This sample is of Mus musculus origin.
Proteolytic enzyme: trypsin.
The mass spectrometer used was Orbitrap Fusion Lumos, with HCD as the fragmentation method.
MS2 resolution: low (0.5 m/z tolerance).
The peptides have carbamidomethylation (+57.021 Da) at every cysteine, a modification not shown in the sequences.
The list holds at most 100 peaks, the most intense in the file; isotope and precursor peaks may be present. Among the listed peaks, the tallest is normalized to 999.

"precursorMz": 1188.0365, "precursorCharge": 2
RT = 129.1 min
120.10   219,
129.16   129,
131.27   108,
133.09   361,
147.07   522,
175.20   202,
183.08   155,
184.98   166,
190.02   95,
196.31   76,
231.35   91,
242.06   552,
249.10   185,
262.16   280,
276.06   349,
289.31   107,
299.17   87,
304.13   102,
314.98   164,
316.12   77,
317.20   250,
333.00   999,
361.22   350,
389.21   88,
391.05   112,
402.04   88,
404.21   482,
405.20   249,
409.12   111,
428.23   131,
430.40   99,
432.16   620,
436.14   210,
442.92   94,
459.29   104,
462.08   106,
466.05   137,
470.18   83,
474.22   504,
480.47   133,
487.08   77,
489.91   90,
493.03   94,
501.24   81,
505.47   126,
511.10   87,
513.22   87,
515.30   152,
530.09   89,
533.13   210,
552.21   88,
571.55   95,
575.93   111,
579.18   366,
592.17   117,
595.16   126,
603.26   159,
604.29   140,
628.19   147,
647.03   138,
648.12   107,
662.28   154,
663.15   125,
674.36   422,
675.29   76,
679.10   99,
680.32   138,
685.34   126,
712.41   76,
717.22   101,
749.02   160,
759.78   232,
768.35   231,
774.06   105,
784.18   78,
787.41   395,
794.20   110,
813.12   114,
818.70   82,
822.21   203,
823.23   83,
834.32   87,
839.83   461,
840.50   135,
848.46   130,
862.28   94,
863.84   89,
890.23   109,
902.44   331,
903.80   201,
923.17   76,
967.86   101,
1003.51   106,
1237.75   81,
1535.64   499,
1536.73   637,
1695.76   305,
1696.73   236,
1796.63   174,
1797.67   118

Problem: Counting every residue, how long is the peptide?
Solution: 21 residues long.

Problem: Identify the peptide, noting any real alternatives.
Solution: DCGVFTCPNSSFTDLAEIVSR, probability 99%

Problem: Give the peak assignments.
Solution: 120.10 -> immonium F | 175.20 -> y1 | 262.16 -> y2 | 276.06 -> b2 | 314.98 -> b3-H2O | 333.00 -> b3 | 361.22 -> y3 | 404.21 -> a4 | 432.16 -> b4 | 474.22 -> y4 | 575.93 -> y10^2+ | 579.18 -> b5 | 603.26 -> y5 | 662.28 -> b6-H2O | 674.36 -> y6 | 675.29 -> y6 iso1 | 680.32 -> b6 | 768.35 -> y14^2+ | 787.41 -> y7 | 822.21 -> b7-H2O | 823.23 -> b7-H2O iso1 | 848.46 -> y15^2+ | 902.44 -> y8 | 1003.51 -> y9 | 1237.75 -> y11 | 1535.64 -> y14 | 1695.76 -> y15 | 1696.73 -> y15 iso1

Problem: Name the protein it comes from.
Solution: Patatin-like phospholipase domain-containing protein 7 (Pnpla7, A2AJ88), residues 1247 to 1267.

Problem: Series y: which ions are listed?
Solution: y1, y2, y3, y4, y5, y6, y7, y8, y9, y10, y11, y14 and y15.